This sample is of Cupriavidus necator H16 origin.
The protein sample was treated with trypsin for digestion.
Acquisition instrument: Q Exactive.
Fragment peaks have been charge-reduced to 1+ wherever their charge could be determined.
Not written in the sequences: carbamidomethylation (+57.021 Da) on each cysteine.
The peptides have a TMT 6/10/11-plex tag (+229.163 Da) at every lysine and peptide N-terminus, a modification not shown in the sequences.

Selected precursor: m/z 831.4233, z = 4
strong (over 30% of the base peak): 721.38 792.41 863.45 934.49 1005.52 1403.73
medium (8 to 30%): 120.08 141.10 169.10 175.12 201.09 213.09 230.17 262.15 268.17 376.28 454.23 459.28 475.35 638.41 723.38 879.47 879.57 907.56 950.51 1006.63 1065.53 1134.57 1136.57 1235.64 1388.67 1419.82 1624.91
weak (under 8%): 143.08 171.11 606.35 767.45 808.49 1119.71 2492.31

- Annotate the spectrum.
  175.12: y1+, 262.15: y2+, 723.38: y6+, 879.47: y8+, 950.51: y9+, 1065.53: y10+, 1136.57: y11+, 1235.64: y12+, 1403.73: y14+, 459.28: b3+, 606.35: b4+, 721.38: b5+, 792.41: b6+, 863.45: b7+, 934.49: b8+, 1005.52: b9+, 1134.57: b10+, 1388.67: b14-H2O+, 141.10: internal-PA-CO, 143.08: internal-AA, 169.10: internal-PA, 171.11: internal-AV, 201.09: internal-AE, 268.17: internal-PAV, 454.23: internal-PAVAD, 120.08: Imm-F, 230.17: intact tag

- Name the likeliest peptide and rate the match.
  GTAFDAAAAEGGSAAVETLPAVADAGVSQFVSR (confident)

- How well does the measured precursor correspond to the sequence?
  m/z calculated: 831.4243. Resulting error: -1.2 ppm.

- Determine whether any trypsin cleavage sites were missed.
  No missed cleavages.

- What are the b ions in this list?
  b3, b4, b5, b6, b7, b8, b9 and b10.

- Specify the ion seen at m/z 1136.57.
  It is y11+ at m/z 1136.57: the last 11 residues (ADAGVSQFVSR), charge 1+.